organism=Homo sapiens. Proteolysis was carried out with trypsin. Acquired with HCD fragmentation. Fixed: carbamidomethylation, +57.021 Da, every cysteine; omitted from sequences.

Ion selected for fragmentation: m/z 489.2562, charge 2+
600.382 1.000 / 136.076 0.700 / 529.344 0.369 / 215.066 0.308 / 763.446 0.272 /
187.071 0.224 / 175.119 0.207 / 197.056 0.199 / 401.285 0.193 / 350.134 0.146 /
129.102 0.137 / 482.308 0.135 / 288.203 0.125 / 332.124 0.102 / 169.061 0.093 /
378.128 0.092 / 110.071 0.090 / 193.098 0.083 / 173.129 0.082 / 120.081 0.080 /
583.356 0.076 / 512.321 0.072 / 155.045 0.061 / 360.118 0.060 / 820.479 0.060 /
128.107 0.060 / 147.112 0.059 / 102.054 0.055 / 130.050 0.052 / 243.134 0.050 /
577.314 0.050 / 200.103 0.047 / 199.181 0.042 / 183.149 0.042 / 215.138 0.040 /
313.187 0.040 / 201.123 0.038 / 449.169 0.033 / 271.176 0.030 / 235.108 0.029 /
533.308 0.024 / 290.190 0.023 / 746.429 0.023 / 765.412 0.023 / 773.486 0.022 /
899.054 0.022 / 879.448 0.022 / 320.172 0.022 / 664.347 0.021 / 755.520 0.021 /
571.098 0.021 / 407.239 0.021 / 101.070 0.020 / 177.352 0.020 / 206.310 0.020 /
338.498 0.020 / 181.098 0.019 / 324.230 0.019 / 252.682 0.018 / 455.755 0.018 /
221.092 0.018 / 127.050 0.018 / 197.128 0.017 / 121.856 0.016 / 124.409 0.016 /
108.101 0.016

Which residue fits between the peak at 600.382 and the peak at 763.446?
It works out to 163.064, which fits tyrosine (Y) (residue mass 163.063).

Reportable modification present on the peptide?
Yes, the peptide is modified: acetylation on the N-terminus.

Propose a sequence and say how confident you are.
[Acetyl]-DGYAQILR - secure

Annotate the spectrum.
ion	m/z
imm(Q)	101.070
a1	130.050
imm(Y)	136.076
y1	175.119
a2	187.071
internal GY-CO	193.098
b2-H2O	197.056
internal AQ	200.103
b2	215.066
internal GY	221.092
internal YA	235.108
y2-NH3	271.176
y2	288.203
internal AQI	313.187
a3	350.134
b3-H2O	360.118
b3	378.128
y3	401.285
b4	449.169
y4-NH3	512.321
y4	529.344
y5-NH3	583.356
y5	600.382
y6	763.446

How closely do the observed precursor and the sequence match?
The calculated m/z comes out at 489.2562, for an error of +0.1 ppm.

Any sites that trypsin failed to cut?
The peptide contains none.